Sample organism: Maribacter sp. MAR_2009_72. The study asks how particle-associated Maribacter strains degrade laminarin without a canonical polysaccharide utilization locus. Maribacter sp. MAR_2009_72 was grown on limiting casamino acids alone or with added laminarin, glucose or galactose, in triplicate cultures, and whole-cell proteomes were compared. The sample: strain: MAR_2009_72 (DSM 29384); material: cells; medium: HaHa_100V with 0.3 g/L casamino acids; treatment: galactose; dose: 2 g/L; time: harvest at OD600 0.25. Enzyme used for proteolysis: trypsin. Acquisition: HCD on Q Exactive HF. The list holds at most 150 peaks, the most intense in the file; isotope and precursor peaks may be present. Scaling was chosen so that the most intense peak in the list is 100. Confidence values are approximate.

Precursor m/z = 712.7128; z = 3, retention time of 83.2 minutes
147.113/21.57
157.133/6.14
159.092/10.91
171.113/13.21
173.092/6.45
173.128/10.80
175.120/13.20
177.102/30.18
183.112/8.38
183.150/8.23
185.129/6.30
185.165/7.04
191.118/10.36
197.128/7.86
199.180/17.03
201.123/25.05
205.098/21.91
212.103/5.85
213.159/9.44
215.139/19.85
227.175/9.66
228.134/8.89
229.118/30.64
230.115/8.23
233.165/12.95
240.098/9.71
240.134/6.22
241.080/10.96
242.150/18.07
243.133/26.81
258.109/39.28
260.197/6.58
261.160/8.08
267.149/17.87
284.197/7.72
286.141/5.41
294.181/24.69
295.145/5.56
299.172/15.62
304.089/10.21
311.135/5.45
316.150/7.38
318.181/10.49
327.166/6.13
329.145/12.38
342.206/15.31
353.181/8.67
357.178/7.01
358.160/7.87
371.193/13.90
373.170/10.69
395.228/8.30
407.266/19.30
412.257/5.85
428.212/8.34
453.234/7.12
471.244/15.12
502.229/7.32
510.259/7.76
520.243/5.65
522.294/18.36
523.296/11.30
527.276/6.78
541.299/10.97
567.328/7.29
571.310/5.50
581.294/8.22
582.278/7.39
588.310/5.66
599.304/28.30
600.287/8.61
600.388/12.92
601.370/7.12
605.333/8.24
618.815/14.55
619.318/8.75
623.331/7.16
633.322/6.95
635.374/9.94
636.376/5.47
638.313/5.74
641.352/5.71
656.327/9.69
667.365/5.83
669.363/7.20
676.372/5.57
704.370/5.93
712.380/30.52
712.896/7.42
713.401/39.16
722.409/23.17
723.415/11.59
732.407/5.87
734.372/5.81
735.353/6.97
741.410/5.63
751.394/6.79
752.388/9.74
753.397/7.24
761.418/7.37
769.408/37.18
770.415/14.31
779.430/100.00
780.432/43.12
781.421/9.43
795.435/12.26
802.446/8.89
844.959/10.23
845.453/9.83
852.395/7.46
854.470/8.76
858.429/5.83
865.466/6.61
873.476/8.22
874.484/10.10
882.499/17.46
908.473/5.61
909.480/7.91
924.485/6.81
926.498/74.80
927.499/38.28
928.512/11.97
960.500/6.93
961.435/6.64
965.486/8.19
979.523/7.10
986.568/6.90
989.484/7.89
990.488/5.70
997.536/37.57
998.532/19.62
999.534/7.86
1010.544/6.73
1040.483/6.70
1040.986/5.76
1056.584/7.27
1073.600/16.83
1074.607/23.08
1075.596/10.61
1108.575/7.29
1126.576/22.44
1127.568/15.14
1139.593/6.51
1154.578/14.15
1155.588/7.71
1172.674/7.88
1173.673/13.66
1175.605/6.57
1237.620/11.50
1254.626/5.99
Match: LDLEQLGIQEAFGSLDLFK (near certain)
PTMs: none
Chemical formula: C98H154N22O31
Calculated monoisotopic mass: 2135.1150 Da
Intensity explained: 59%
Peak identities:
mz,ion
779.430,y7
926.498,y8
780.432,y7+i
258.109,int(EQ)
927.499,y8+i
997.536,y9
769.408,b7
229.118,b2
177.102,int(FG-CO)
599.304,b5
243.133,int(LE)
201.123,a2
294.181,y2
722.409,y6
1126.576,y10
205.098,int(FG)
147.113,y1
215.139,int(LE-CO)
998.532,y9+i
407.266,y3
522.294,y4
242.150,int(QL)
882.499,b8
299.172,int(QLG)
342.206,b3
471.244,b4
618.815,y11-H2O^2
770.415,b7+i
371.193,int(LEQ)
171.113,int(LG)
233.165,int(LF-CO)
329.145,int(QEA)
723.415,y6+i
1237.620,y11-NH3
523.296,y4+i
373.170,int(GSLD)
635.374,y5
752.388,b7-NH3
240.098,int(EQ-H2O)
619.318,y11-H2O^2+i
353.181,int(LEQ-H2O)
428.212,int(EQLG)
230.115,int(EQ-CO)
581.294,b5-H2O
261.160,int(LF)
909.480,y8-NH3
358.160,int(DLE)
999.534,y9+2i
284.197,int(LGI)
582.278,b5-NH3
316.150,int(SLD)
761.418,y7-H2O
1108.575,y10-H2O
753.397,b7-NH3+i
453.234,b4-H2O
979.523,y9-H2O
751.394,b7-H2O
1010.544,b9
865.466,b8-NH3
1139.593,b10
1254.626,y11
412.257,int(QLGI)
741.410,a7
571.310,a5
636.376,y5+i
311.135,int(QEA-H2O)